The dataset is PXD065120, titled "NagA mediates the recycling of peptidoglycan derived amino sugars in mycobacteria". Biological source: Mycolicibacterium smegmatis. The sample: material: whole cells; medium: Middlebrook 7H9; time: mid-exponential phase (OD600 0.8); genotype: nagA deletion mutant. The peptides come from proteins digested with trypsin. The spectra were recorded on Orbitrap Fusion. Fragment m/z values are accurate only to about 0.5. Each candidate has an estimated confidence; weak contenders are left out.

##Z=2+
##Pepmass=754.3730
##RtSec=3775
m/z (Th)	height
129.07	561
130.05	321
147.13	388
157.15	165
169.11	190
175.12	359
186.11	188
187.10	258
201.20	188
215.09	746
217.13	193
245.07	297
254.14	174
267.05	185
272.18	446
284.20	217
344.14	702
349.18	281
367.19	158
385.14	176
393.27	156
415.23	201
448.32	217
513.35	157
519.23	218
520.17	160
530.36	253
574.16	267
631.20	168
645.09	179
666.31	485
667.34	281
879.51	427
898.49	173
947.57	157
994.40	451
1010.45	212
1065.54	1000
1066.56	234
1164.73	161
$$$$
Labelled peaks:
  175.12 y1
  349.18 y3
  448.32 y4
  519.23 y5
  666.31 y6
  879.51 y8
  994.40 y9
  1065.54 y10
  1164.73 y11
  215.09 b2
  344.14 b3
  157.15 y1-H2O
  245.07 y2-NH3
  187.10 a2
  415.23 a4
  1066.56 y10 M+1
Candidate: VDEVADNVFAVSSR (firm, 99%)
Calculated mass: 1506.7314 Da
Mass error: +0.0 ppm
Explained intensity: 53%
Bond coverage: 10 of 13
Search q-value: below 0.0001
Order not fixed by the main ion series: V1-D2, N7-V8